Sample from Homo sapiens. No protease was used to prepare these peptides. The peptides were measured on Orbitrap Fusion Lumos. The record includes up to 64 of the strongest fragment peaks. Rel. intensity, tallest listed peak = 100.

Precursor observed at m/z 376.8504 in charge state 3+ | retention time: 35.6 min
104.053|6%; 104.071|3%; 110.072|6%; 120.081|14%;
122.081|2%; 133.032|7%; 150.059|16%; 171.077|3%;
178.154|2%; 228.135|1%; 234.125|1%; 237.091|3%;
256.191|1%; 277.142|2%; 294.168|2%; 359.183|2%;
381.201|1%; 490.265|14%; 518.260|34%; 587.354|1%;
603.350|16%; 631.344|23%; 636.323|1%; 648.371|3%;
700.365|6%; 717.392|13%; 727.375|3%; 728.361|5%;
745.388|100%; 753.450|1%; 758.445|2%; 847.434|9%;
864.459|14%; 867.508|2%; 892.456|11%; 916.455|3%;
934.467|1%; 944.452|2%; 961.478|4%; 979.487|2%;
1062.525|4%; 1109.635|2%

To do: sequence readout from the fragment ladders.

Precursor record: m/z 376.8504 | charge 3+ | neutral mass 1127.529 Da.

b ladder as read from the N-terminus, with a proton (1.007) as the base:
b2 294.168: +293.161 = possibly H + R (order not shown)
b3 381.201: +87.033 = S
b4 518.260: +137.059 = H
b5 631.344: +113.084 = L/I
b6 745.388: +114.044 = N
b7 892.456: +147.068 = F
b8 979.487: +87.031 = S
Step from the final b ion to the whole peptide (MH+ - H2O): 131.04 = M

Combined: [293.161]SHLNFSM. These steps give only the mass of each gap. L stands for leucine or isoleucine, which have the same mass.

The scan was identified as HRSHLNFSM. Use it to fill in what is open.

HR weighs 293.160, for the gap of 293.161.
Peptide mass: 1127.529 Da (calculated).

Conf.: very strong
Fragment ions: 745.388 b6, 518.260 b4, 631.344 b5, 150.059 y1, 603.350 a5, 490.265 a4, 120.081 imm(F), 864.459 a7, 717.392 a6, 892.456 b7, 110.072 imm(H), 104.053 imm(M), 728.361 b6-NH3, 961.478 b8-H2O, 237.091 y2, 727.375 b6-H2O, 294.168 b2, 979.487 b8, 277.142 b2-NH3, 228.135 internal LN, 381.201 b3